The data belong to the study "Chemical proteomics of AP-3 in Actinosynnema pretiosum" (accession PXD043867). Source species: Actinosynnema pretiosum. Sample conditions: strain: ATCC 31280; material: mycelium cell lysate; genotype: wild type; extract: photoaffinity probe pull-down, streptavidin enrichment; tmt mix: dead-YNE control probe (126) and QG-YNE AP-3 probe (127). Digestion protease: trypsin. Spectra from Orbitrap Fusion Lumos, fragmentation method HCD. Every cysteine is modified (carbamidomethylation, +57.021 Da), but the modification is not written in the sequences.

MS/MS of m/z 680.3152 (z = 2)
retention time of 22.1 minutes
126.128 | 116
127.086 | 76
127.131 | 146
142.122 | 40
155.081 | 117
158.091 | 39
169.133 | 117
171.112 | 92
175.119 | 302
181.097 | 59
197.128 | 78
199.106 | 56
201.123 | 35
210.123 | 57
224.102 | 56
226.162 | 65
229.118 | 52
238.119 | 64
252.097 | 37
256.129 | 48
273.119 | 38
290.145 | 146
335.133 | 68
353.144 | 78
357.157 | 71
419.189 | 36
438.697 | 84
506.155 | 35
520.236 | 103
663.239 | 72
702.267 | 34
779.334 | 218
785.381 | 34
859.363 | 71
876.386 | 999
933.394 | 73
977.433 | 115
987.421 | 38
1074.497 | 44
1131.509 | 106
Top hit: LDGPTPVCTEDR
P(correct): 99%
Other candidates: none
Formula: C55H90N16O22S; Theoretical neutral mass: 1358.6136 Da; Mass error: +1.6 ppm; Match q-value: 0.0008; From protein: Uncharacterized protein (KCV87_11875, A0AA45LB84); Organism: Actinosynnema pretiosum; Order not fixed by the main ion series: L1-D2, G3-P4, V7-C8
Fragment ions:
126.128 | 116 = ?
127.086 | 76 = int GP-CO
127.131 | 146 = ?
142.122 | 40 = ?
155.081 | 117 = int GP
158.091 | 39 = y1-NH3+
169.133 | 117 = int PV-CO
171.112 | 92 = int PT-CO
175.119 | 302 = y1+
181.097 | 59 = int PT-H2O
197.128 | 78 = int PV
199.106 | 56 = int PT
201.123 | 35 = a2+
210.123 | 57 = ?
224.102 | 56 = ?
226.162 | 65 = ?
229.118 | 52 = b2+
238.119 | 64 = int GPT-H2O
252.097 | 37 = ?
256.129 | 48 = int GPT
273.119 | 38 = y2-NH3+
290.145 | 146 = y2+
335.133 | 68 = ?
353.144 | 78 = ?
357.157 | 71 = int PVC
419.189 | 36 = y3+
438.697 | 84 = y7++
506.155 | 35 = int CTED
520.236 | 103 = y4+
663.239 | 72 = y5-NH3+
702.267 | 34 = ?
779.334 | 218 = y6+
785.381 | 34 = ?
859.363 | 71 = y7-NH3+
876.386 | 999 = y7+
933.394 | 73 = ?
977.433 | 115 = y8+
987.421 | 38 = ?
1074.497 | 44 = ?
1131.509 | 106 = y10+